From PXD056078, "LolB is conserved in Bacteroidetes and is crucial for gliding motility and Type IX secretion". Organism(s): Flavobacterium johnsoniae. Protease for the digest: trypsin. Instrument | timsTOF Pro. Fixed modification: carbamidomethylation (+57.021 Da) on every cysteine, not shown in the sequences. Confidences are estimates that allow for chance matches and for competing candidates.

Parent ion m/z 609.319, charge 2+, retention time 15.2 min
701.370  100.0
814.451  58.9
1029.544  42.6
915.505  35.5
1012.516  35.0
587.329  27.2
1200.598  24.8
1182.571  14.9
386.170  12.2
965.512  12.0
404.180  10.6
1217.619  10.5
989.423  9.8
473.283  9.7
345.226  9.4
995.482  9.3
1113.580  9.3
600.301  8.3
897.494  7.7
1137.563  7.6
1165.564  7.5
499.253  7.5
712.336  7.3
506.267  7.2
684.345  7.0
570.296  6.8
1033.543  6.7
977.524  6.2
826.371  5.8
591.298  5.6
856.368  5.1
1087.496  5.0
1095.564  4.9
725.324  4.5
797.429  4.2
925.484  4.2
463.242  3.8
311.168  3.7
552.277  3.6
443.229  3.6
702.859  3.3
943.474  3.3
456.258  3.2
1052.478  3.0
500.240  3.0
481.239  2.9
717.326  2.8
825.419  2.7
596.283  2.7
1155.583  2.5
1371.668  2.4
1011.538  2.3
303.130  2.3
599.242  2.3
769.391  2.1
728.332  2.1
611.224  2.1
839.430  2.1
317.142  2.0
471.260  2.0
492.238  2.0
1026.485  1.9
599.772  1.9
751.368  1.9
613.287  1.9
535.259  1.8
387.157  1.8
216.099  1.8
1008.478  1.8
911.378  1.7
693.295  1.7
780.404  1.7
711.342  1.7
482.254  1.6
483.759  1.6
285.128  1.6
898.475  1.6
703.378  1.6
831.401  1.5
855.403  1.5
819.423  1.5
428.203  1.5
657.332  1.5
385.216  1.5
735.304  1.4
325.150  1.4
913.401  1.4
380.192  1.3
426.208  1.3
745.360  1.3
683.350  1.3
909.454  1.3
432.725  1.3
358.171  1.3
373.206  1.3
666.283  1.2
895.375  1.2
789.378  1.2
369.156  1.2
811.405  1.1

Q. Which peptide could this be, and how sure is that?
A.
1) STNTLNNQGIR: 0.99

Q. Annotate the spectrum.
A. 216.099 -> internal-TN, 303.130 -> b3, 345.226 -> y3, 386.170 -> b4-H2O, 387.157 -> b4-NH3, 404.180 -> b4, 443.229 -> internal-NTLN, 456.258 -> y4-NH3, 473.283 -> y4, 499.253 -> b5-H2O, 500.240 -> b5-NH3, 506.267 -> y9-H2O^2, 570.296 -> y5-NH3, 587.329 -> y5, 600.301 -> prec-H2O^2, 613.287 -> b6-H2O, 684.345 -> y6-NH3, 701.370 -> y6, 728.332 -> b7-NH3, 745.360 -> b7, 797.429 -> y7-NH3, 814.451 -> y7, 855.403 -> b8-H2O, 856.368 -> b8-NH3, 897.494 -> y8-H2O, 898.475 -> y8-NH3, 913.401 -> b9-NH3, 915.505 -> y8, 1011.538 -> y9-H2O, 1012.516 -> y9-NH3, 1026.485 -> b10-NH3, 1029.544 -> y9, 1113.580 -> y10-NH3, 1217.619 -> prec

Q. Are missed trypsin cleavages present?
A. No missed sites.

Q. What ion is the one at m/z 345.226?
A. For m/z 345.226, the assignment is y3: the last 3 residues (GIR), charge 1+.